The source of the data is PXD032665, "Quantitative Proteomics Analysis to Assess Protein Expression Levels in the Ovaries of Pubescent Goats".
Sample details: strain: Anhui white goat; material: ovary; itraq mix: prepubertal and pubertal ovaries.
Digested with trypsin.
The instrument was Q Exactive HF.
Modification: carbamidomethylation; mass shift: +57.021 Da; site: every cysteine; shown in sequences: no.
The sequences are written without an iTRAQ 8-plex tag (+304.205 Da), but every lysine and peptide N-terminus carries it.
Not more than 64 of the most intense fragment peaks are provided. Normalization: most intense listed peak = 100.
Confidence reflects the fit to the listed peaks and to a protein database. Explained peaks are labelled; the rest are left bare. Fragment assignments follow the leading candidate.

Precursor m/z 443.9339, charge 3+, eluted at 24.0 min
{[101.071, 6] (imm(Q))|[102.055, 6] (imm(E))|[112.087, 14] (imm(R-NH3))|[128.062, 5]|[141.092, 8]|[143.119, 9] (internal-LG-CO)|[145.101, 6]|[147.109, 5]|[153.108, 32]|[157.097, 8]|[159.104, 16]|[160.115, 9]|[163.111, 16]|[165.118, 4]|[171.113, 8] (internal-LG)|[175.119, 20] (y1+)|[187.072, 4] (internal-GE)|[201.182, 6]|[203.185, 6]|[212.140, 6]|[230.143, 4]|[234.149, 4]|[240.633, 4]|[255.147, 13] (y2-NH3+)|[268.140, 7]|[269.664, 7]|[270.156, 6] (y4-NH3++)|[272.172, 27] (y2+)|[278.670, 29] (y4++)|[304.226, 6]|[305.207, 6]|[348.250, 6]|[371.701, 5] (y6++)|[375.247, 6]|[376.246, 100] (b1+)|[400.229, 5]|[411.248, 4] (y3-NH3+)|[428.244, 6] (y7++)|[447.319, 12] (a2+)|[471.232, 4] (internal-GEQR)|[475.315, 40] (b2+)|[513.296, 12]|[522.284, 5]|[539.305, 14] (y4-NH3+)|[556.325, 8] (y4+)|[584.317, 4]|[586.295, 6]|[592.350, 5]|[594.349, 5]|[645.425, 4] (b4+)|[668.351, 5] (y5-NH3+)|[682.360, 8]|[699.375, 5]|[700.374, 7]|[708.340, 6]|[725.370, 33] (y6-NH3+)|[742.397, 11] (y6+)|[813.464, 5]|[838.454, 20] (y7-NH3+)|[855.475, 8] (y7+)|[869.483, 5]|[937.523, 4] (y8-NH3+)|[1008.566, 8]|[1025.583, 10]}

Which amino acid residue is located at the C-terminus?
The residue is arginine (R).

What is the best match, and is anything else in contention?
AVLGEQRPR (very strong, 99%)

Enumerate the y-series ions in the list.
y1, y2, y4, y6 and y7.

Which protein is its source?
TCF25 ribosome quality control complex subunit (TCF25, A0A452FG39), residues 199 to 207.